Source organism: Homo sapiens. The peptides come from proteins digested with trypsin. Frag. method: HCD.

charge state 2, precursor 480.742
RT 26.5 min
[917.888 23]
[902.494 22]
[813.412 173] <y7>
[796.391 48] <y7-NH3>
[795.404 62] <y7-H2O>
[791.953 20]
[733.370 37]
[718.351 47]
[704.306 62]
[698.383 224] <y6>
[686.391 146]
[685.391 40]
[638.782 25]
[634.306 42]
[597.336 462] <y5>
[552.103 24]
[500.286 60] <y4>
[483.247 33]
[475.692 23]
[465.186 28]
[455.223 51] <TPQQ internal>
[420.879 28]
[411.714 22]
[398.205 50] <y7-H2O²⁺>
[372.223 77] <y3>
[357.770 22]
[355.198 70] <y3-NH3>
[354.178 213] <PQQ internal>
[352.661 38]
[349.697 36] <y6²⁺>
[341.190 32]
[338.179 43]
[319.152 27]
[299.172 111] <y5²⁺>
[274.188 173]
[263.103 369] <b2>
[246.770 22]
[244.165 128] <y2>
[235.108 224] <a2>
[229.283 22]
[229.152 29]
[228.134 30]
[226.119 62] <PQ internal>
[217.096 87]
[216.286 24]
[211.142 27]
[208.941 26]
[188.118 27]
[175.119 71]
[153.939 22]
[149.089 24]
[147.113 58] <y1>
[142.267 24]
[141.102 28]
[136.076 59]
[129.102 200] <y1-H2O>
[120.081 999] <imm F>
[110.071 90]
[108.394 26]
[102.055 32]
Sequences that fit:
#1 FN[Deamidated]TPQQPK, probability 0.99
PTMs: deamidation on N2 | Molecular formula: C43H65N11O14 | Calculated mass: 959.4712 Da | Protein match: Obg-like ATPase 1 (OLA1, Q9NTK5) | Position in protein: 387-394 | Taxon: Homo sapiens | Precursor neutral mass: 959.469 Da